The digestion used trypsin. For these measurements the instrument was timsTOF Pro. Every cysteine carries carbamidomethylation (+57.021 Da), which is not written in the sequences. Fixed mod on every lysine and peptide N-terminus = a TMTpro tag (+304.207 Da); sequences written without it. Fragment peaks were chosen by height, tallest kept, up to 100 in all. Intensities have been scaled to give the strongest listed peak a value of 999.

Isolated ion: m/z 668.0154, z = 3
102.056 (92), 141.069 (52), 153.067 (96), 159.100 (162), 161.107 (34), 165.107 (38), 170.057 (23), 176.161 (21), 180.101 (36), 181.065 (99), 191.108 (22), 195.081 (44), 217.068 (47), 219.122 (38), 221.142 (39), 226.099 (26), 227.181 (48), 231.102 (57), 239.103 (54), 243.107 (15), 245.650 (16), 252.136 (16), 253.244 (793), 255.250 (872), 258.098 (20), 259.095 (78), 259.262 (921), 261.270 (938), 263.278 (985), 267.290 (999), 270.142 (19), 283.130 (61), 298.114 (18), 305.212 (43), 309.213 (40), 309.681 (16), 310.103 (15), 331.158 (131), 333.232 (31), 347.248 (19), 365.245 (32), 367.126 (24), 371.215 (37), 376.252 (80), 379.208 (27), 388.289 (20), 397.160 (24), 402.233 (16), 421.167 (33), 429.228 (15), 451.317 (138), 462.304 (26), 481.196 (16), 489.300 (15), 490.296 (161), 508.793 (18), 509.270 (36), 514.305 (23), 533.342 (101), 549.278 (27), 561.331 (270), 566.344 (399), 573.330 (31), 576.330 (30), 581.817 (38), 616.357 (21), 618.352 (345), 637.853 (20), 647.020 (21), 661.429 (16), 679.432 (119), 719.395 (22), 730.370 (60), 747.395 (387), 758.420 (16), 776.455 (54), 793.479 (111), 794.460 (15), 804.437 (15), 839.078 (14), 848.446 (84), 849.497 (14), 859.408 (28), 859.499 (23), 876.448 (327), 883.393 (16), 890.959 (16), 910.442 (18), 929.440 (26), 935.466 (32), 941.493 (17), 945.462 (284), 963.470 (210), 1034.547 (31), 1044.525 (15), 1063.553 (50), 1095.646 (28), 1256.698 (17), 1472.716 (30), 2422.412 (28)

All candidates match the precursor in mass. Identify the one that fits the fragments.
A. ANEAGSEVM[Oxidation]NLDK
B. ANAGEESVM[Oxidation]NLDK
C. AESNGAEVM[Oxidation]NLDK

Candidate B.

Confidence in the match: 99%
Peak labels:
m/z 102.06: imm. E
m/z 243.11: internal NAG
m/z 305.21: whole tag
m/z 376.25: b1+
m/z 451.32: y1+
m/z 462.30: a2+
m/z 490.30: b2+
m/z 533.34: a3+
m/z 561.33: b3+
m/z 566.34: y2+
m/z 618.35: b4+
m/z 679.43: y3+
m/z 730.37: b5-NH3+
m/z 747.40: b5+
m/z 776.46: y4-NH3+
m/z 793.48: y4+
m/z 848.45: a6+
m/z 859.41: b6-NH3+
m/z 876.45: b6+
m/z 945.46: b7-H2O+
m/z 963.47: b7+
m/z 1044.53: b8-H2O+